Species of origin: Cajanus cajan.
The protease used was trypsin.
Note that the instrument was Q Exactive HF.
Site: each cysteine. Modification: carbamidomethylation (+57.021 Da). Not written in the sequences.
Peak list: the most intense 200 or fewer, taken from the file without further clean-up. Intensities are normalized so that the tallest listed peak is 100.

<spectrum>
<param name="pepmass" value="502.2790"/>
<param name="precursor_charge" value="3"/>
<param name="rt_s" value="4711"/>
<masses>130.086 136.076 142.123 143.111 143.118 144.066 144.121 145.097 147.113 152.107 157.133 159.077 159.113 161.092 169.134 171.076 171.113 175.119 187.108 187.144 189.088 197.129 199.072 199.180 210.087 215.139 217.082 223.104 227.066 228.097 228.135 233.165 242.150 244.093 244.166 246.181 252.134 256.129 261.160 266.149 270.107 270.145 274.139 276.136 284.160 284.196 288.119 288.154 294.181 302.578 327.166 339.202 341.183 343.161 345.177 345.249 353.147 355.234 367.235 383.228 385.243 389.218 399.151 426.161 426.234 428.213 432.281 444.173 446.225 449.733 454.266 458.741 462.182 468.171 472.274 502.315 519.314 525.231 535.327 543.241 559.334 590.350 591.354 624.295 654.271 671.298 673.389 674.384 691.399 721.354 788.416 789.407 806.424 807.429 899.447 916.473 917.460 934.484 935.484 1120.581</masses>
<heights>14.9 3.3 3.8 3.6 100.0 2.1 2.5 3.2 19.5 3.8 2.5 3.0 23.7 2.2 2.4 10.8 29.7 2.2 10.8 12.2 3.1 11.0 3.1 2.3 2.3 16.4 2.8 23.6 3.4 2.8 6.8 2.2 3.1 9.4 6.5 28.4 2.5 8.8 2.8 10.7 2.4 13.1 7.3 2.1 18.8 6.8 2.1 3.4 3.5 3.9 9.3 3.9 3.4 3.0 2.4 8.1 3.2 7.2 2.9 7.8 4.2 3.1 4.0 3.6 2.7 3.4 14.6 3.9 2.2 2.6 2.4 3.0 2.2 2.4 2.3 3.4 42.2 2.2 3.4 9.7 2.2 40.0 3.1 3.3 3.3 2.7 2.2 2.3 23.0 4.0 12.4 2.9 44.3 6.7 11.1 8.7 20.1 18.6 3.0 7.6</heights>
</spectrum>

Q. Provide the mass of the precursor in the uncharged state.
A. The calculation (m/z − 1.00728) × 3 returns 1503.815 Da.

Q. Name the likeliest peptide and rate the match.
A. GILTSVQDTASSVVK (99%)

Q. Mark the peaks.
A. y1 (147.11), y2 (246.18), y3 (345.25), y4 (432.28), y5 (519.31), y6 (590.35), y7 (691.40), y8 (806.42), y9 (934.48), y11 (1120.58), b2 (171.11), b3 (284.20), b4 (385.24), b5 (472.27), y1-NH3 (130.09), y7-H2O (673.39), y8-H2O (788.42), y9-H2O (916.47), y9-NH3 (917.46), y9-H2O++ (458.74), b4-H2O (367.24), b5-H2O (454.27), a2 (143.12), AS internal (159.08), SV-CO internal (159.11), TS-CO internal (161.09), TS-H2O internal (171.08), SV internal (187.11), LT-CO internal (187.14), TS internal (189.09), LT-H2O internal (197.13), DT-H2O internal (199.07), LT internal (215.14), DT internal (217.08), VQ internal (228.14), QD internal (244.09), SSV-H2O internal (256.13), DTA-H2O internal (270.11), TSV-H2O internal (270.15), SSV internal (274.14), DTA internal (288.12), TSV internal (288.15), VQD internal (343.16), ASSV internal (345.18), a2 isotope (144.12), y6 isotope (591.35), y8 isotope (807.43), y9 isotope (935.48)

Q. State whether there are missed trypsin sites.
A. No, none.

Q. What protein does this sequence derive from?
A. Plastid lipid-associated protein/fibrillin conserved domain-containing protein (KK1_017258, A0A151T6N6), residues 243 to 257.